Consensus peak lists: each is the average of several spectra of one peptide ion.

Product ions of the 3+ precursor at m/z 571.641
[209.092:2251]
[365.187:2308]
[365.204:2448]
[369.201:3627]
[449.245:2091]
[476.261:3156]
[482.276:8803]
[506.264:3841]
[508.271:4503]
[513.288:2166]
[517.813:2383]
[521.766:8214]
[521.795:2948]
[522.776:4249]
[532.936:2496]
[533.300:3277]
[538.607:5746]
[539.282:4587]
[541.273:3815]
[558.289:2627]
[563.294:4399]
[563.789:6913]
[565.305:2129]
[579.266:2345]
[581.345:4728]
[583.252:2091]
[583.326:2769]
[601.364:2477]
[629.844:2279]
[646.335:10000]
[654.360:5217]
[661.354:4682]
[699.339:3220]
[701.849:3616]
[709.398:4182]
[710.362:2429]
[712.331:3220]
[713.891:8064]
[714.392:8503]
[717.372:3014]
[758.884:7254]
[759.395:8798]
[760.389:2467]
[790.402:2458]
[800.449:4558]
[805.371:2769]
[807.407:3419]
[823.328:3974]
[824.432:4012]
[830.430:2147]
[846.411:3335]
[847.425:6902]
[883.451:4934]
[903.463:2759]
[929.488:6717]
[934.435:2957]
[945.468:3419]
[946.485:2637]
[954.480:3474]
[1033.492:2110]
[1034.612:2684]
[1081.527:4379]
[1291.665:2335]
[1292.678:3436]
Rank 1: VPPQPLQEDQVLHGR
Confidence: 99%
Calculated monoisotopic mass: 1711.9006 Da
Ion assignments:
[209.092:2251] (?)
[365.187:2308] (?)
[365.204:2448] (?)
[369.201:3627] (y3)
[449.245:2091] (?)
[476.261:3156] (?)
[482.276:8803] (y4)
[506.264:3841] (y13+++)
[508.271:4503] (?)
[513.288:2166] (?)
[517.813:2383] (?)
[521.766:8214] (?)
[521.795:2948] (?)
[522.776:4249] (?)
[532.936:2496] (?)
[533.300:3277] (PPQPL internal)
[538.607:5746] (y14+++)
[539.282:4587] (?)
[541.273:3815] (y9++)
[558.289:2627] (?)
[563.294:4399] (?)
[563.789:6913] (?)
[565.305:2129] (?)
[579.266:2345] (?)
[581.345:4728] (y5)
[583.252:2091] (?)
[583.326:2769] (?)
[601.364:2477] (?)
[629.844:2279] (?)
[646.335:10000] (y11++)
[654.360:5217] (?)
[661.354:4682] (PPQPLQ internal)
[699.339:3220] (?)
[701.849:3616] (y12-NH3++)
[709.398:4182] (y6)
[710.362:2429] (y12++)
[712.331:3220] (?)
[713.891:8064] (?)
[714.392:8503] (?)
[717.372:3014] (?)
[758.884:7254] (y13++)
[759.395:8798] (y13++ iso1)
[760.389:2467] (?)
[790.402:2458] (?)
[800.449:4558] (?)
[805.371:2769] (?)
[807.407:3419] (y14++)
[823.328:3974] (?)
[824.432:4012] (y7)
[830.430:2147] (?)
[846.411:3335] (?)
[847.425:6902] (?)
[883.451:4934] (?)
[903.463:2759] (?)
[929.488:6717] (?)
[934.435:2957] (?)
[945.468:3419] (?)
[946.485:2637] (?)
[954.480:3474] (?)
[1033.492:2110] (?)
[1034.612:2684] (?)
[1081.527:4379] (y9)
[1291.665:2335] (y11)
[1292.678:3436] (y11 iso1)

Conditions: Source species: Zea mays. Fragmentation type: CID.